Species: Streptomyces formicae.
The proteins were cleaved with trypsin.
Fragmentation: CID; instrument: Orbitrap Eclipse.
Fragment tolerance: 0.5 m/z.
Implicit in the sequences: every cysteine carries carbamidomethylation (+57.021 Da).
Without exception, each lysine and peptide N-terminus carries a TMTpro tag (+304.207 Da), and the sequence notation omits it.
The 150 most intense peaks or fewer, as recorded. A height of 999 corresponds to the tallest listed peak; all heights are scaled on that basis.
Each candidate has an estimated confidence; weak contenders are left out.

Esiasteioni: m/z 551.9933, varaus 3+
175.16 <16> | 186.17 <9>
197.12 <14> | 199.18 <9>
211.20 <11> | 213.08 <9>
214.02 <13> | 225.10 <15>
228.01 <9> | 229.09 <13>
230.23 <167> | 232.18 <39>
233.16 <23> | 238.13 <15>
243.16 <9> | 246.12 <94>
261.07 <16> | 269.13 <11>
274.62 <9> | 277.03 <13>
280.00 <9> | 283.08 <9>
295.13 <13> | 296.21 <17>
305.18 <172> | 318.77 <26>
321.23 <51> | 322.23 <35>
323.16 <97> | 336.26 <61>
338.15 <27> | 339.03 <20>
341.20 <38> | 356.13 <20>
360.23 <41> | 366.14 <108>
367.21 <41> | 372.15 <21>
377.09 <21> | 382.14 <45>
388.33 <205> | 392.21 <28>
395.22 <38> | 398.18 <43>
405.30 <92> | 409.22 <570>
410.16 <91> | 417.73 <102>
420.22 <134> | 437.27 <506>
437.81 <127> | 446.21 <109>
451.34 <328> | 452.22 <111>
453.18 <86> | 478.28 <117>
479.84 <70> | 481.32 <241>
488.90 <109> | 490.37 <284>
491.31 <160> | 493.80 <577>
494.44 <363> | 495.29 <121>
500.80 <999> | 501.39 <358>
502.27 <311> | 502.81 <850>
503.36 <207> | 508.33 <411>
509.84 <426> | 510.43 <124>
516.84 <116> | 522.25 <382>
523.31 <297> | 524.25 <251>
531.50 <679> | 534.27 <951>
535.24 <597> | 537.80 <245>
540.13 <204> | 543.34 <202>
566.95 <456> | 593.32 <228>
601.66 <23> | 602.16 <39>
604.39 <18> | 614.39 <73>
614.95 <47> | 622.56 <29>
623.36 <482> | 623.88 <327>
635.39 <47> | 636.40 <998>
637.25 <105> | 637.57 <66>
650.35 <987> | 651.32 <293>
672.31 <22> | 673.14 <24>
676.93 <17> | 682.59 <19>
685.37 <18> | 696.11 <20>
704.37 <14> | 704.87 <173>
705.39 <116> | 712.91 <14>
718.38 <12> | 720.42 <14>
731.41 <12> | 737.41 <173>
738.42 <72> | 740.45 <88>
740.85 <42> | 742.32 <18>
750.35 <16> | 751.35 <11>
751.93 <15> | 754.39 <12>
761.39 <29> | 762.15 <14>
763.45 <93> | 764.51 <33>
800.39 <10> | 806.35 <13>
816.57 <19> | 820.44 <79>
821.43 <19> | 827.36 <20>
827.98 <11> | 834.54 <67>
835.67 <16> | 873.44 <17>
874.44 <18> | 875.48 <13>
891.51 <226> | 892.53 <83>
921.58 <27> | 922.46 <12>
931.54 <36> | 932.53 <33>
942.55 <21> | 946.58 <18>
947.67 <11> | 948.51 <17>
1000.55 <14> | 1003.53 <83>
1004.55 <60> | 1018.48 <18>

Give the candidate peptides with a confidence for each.
LFAPTGIGALYAR
Probability correct: 99%
Could also be: n/a

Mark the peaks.
246.12 -> y2; 382.14 -> y7²⁺; 392.21 -> y3-NH3; 409.22 -> y3; 410.16 -> y3+i; 437.27 -> b6-H2O²⁺; 446.21 -> b6²⁺; 493.80 -> b7-H2O²⁺; 502.81 -> b7²⁺; 509.84 -> y10²⁺; 522.25 -> y4; 531.50 -> b8²⁺; 566.95 -> b9²⁺; 593.32 -> y5; 623.36 -> b10²⁺; 636.40 -> b3; 637.25 -> b3+i; 650.35 -> y6; 651.32 -> y6+i; 704.87 -> b11²⁺; 740.45 -> b12²⁺; 763.45 -> y7; 764.51 -> y7+i; 820.44 -> y8; 821.43 -> y8+i; 834.54 -> b5; 835.67 -> b5+i; 891.51 -> b6; 892.53 -> b6+i; 921.58 -> y9; 922.46 -> y9+i

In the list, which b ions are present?
b3, b5, b6, b7, b8, b9, b10, b11 and b12.

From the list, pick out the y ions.
y2, y3, y4, y5, y6, y7, y8, y9 and y10.

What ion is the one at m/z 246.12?
m/z 246.12 is y2: the last 2 residues (AR), charge 1+.